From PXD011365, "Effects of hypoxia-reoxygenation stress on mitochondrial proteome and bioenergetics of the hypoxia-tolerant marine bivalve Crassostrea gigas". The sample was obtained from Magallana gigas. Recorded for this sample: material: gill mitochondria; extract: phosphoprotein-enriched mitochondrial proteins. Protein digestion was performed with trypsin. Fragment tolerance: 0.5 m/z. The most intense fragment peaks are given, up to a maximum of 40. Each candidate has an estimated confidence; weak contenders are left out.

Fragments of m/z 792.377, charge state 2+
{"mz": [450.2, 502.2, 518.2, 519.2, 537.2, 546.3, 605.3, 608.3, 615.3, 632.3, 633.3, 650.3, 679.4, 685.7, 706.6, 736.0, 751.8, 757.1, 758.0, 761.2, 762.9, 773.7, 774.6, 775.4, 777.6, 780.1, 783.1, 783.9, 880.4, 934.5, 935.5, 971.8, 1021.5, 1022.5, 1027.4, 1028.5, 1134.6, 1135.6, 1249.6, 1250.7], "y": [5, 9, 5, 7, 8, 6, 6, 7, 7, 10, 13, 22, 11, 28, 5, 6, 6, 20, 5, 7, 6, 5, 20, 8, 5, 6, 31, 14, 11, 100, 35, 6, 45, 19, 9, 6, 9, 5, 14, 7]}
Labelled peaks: y(4) (537.2), y(5) +A (608.3), y(6) +A (679.4), y(9) +PSA (934.5), y(10) +S (1021.5), y(11) +L (1134.6), y(12) +D (1249.6), b(4) (450.2), b(6) +LS (650.3), y(4)-H2O (519.2), b(5)-NH3 (546.3), b(6)-H2O (632.3), b(6)-NH3 (633.3), parent-H2O^2 (783.1), y(9) 13C (935.5), y(10) 13C (1022.5), y(11) 13C (1135.6), y(12) 13C (1250.7)
Sequences that fit:
- NGYDLSPSAAANFTR (0.99)
Mods: none; Molecular formula: C68H102N20O24; Monoisotopic mass: 1582.7376 Da; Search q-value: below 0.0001; Residues whose order the peaks leave open: N1-Y3, P7-A9, N12-R15